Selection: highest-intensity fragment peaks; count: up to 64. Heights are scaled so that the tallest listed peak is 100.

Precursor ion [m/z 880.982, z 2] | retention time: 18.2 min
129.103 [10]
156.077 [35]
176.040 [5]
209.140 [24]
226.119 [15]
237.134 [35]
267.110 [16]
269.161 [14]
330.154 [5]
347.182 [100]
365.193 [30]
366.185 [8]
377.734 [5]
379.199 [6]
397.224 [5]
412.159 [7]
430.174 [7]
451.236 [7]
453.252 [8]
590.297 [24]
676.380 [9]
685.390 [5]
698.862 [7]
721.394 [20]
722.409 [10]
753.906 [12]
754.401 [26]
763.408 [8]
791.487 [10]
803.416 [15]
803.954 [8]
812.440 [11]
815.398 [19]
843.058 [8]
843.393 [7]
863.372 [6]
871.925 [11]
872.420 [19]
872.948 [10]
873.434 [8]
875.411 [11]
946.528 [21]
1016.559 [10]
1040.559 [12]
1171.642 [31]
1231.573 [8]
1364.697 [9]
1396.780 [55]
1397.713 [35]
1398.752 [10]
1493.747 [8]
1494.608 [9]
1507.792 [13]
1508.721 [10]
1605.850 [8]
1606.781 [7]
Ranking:
* HVQPQPQPKPQVQLH (99%)
Share of listed intensity explained: 55%
Backbone bonds with an ion: 8 of 14
Residues the ladder does not order: P4-Q5, P6-K9, P10-V12
Annotated peaks: 347.182 = b(3)-18; 1396.780 = y(12); 237.134 = b(2); 156.077 = y(1); 1171.642 = y(10); 365.193 = b(3); 754.401 = y(13)-17^2+; 209.140 = a(2); 590.297 = b(5); 721.394 = y(6); 226.119 = internal-QP; 269.161 = y(2); 1507.792 = y(13)-17; 1040.559 = b(9); 812.440 = y(14)^2+; 676.380 = internal-PQPQPK; 803.954 = y(14)-17^2+; 397.224 = y(3)

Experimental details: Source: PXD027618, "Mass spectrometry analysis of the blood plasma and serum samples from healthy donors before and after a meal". Material from Homo sapiens was analysed. Conditions of this sample: material: blood serum; clinical group: healthy; extract: endogenous peptides (below 10 kDa ultrafiltrate, C18 desalted). These peptides were analyzed without prior protease digestion. Acquisition instrument: Q Exactive HF.